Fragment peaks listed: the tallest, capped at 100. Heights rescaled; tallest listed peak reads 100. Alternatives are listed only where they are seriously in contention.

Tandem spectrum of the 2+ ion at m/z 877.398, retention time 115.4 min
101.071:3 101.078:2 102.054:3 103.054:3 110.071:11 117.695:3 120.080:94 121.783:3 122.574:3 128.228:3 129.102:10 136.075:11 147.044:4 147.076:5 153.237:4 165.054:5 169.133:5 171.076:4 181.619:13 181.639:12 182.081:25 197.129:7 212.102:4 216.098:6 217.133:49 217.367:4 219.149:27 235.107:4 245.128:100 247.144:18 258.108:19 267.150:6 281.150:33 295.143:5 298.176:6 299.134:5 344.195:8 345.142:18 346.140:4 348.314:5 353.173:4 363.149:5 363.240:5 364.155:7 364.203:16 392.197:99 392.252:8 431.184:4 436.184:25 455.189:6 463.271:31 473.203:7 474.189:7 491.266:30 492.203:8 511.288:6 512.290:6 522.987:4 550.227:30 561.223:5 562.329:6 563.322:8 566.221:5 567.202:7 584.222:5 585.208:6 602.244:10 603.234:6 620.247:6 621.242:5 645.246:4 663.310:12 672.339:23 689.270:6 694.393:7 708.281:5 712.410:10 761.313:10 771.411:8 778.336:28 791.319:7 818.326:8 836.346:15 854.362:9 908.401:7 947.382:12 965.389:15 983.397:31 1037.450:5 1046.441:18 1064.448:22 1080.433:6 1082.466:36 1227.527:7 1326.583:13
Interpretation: SSTSQESFEVPFFVY - very strong, 99%
Modified residues: none
Monoisotopic mass: 1752.7883 Da
Matched intensity: 45%
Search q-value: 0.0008
Measured neutral mass: 1752.781 Da
Cleavage: one end was not made by the enzyme
Order not fixed by the main ion series: S1-S4, Q5-E6, S7-F8, P11-F12
Annotation: imm. Q = 101.07, imm. E = 102.05, imm. F = 120.08, imm. Y = 136.08, a2 = 147.08, y1 = 182.08, b3-H2O = 258.11, y2 = 281.15, int. VPF = 344.20, b4-H2O = 345.14, b4 = 363.15, int. PFF = 392.20, b5-H2O = 473.20, b5-NH3 = 474.19, int. VPFF = 491.27, b6-H2O = 602.24, b6-NH3 = 603.23, b6 = 620.25, y5 = 672.34, b7-H2O = 689.27, y6 = 771.41, b8-H2O = 836.35, b8 = 854.36, b9-H2O = 965.39, b9 = 983.40, b10-H2O = 1064.45, b10 = 1082.47, b12 = 1326.58

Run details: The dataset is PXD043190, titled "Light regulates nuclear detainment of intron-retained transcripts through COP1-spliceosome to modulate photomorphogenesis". Origin (species): Arabidopsis thaliana. Sample conditions: genotype: DCS2 overexpression (YFP tag); treatment: immunoprecipitation bait DCS2 (YFP tag). Enzymatic digestion was performed using trypsin. The mass spectrometer used was Orbitrap Fusion, with HCD as the fragmentation method.